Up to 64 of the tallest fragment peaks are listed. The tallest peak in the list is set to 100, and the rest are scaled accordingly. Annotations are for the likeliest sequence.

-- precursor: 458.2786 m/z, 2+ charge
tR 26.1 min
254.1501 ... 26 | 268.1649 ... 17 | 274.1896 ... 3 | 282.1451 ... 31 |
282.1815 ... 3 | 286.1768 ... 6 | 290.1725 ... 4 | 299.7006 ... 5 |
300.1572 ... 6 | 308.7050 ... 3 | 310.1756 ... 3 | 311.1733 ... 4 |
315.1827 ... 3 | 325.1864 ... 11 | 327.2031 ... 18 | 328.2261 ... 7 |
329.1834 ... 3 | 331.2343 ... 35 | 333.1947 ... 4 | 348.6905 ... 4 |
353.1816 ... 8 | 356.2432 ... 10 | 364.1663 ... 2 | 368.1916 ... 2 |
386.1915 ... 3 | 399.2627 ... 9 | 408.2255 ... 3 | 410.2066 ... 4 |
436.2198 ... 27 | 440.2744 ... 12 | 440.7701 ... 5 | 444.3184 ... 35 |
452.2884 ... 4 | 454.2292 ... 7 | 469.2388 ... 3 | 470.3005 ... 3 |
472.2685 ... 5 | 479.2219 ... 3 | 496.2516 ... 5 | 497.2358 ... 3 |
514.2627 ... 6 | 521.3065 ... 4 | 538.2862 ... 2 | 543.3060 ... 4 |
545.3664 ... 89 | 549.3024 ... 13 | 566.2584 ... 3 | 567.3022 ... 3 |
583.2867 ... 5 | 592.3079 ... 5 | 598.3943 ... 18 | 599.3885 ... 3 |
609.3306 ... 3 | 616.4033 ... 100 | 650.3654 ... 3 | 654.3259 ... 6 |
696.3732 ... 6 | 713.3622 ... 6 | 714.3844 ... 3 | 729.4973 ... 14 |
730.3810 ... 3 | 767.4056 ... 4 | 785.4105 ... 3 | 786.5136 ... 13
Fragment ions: 331.2343 y3 +LAK, 444.3184 y4 +L, 545.3664 y5 +T, 616.4033 y6 +A, 308.7050 y6^2, 786.5136 y8 +GL, 300.1572 b3 +EGL, 598.3943 y6-H2O, 299.7006 y6-H2O^2, 356.2432 y7-H2O^2, 282.1451 b3-H2O, 353.1816 b4-H2O, 454.2292 b5-H2O, 268.1649 internal-LAT-H2O, 286.1768 internal-LAT, 328.2261 internal-TLL, 399.2627 internal-LATL
Possible peptides:
1. EGLATLLAK (99%)
PTMs: none | Elemental formula: C41H74N10O13 | Mass error: -1.1 ppm | Share of listed intensity explained: 60% | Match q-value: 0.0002 | Source protein: GTPase HflX (hflX, Q1DCL0) | Location: 525-533 | Taxon: Myxococcus xanthus | Neutral mass: 914.543 Da | Stretches of unproven order: G2-L3, L7-K9

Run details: The sample comes from Myxococcus xanthus DK 1622. Conditions of this sample: strain: DK1622 background; material: cells. Peptides were generated by digestion with trypsin. Note that the data were acquired on Orbitrap Exploris 480 with HCD fragmentation.